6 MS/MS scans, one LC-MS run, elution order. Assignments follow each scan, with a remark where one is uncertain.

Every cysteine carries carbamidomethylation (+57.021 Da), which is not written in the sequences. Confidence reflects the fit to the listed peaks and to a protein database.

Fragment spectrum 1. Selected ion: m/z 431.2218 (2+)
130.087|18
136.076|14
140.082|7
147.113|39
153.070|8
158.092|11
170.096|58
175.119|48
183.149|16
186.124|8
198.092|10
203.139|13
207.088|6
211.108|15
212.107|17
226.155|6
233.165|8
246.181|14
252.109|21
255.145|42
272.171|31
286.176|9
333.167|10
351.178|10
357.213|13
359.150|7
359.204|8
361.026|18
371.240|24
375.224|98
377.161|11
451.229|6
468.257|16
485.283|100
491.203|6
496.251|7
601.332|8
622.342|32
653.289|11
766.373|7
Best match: no confident match

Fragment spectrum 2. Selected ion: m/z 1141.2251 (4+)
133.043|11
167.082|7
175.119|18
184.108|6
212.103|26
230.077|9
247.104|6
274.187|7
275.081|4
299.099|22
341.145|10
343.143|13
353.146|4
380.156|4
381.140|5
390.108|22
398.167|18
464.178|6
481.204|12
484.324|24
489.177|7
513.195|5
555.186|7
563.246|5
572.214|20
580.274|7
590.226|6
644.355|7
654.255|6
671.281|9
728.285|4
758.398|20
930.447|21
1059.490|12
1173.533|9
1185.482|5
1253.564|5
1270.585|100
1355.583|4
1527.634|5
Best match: none found

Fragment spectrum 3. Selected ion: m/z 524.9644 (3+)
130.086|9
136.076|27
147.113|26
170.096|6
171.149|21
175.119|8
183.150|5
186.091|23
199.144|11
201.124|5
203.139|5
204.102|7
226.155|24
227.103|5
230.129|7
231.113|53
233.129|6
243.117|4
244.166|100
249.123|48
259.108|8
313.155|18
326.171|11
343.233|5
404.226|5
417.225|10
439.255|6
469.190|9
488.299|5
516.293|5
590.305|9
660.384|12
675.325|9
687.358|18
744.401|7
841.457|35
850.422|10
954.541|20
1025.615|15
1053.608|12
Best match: EFPYRVPLDLVPK, probability 80% or anything else, probability 20%
Peak labels: 147.11: y1, 244.17: y2, 343.23: y3, 130.09: y1-NH3, 226.16: y2-H2O, 259.11: b2-H2O, 675.33: b5-H2O, 249.12: a2, 326.17: internal PLD, 417.23: internal PYR, 439.26: internal PLDL, 516.29: internal PYRV, 136.08: immonium Y

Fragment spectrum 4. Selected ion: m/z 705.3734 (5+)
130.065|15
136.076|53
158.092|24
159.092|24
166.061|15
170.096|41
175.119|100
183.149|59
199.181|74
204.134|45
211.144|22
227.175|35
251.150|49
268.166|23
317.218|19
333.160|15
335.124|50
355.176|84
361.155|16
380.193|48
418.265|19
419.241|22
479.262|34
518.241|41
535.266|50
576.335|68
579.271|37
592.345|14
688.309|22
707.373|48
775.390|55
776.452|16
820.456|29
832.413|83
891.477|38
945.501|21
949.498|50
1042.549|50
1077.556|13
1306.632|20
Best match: EYVAQFEASALGKQLNLKLLDNWDSLGTTLGK, probability 90%
Mods: none
Elemental formula: C159H252N40O50
Calculated mass: 3521.8406 Da
Taxon: Equus caballus
Peak labels: 204.13: y2, 317.22: y3, 418.27: y4, 576.34: y6, 776.45: y8, 891.48: y9, 1077.56: y10, 1306.63: y12, 136.08: immonium Y, 159.09: immonium W

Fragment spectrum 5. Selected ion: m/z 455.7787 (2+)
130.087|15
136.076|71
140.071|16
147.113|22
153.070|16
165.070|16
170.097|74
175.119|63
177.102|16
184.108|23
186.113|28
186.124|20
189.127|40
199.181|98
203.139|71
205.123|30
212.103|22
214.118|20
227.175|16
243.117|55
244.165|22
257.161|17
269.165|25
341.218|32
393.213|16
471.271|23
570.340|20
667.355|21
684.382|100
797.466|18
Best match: LLNLPGQR, probability 75% or anything else, probability 25%
Peak labels: 175.12: y1, 570.34: y5, 684.38: y6, 797.47: y7, 227.18: b2, 341.22: b3, 667.36: y6-NH3, 199.18: a2

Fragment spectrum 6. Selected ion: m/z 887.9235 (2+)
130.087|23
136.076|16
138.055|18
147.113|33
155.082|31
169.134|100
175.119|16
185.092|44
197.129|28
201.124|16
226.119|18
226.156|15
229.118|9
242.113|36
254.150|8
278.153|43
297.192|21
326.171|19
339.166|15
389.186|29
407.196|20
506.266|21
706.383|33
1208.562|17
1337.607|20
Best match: (+42.01)-AAGPVEDNCISLVEMK, probability 99%
Mods: acetylation on the N-terminus
Elemental formula: C74H123N19O27S2
Calculated mass: 1773.8277 Da
Taxon: Equus caballus
Peak labels: 147.11: y1, 278.15: y2, 407.20: y3, 506.27: y4, 706.38: y6, 1208.56: y10, 1337.61: y11, 185.09: b2, 242.11: b3, 339.17: b4, 130.09: y1-NH3, 389.19: y3-H2O, 155.08: internal GP, 169.13: internal PV-CO, 197.13: internal PV, 201.12: internal IS, 226.12: internal AGP, 229.12: internal VE, 254.15: internal GPV, 326.17: internal PVE

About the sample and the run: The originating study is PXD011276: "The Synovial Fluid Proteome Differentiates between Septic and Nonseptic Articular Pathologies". Source organism: Equus caballus. Synovial fluid treated with hyaluronidase, low-abundance proteins enriched with ProteoMiner beads, on-bead trypsin digestion with RapiGest; nano-LC C18 2 h gradient, Q Exactive HF positive DDA top12 HCD; Progenesis QI label-free quantification. The sample: material: synovial fluid; health: healthy; collection: post mortem, abattoir; extract: ProteoMiner low-abundance protein enrichment, on-bead tryptic digest. enzyme=trypsin.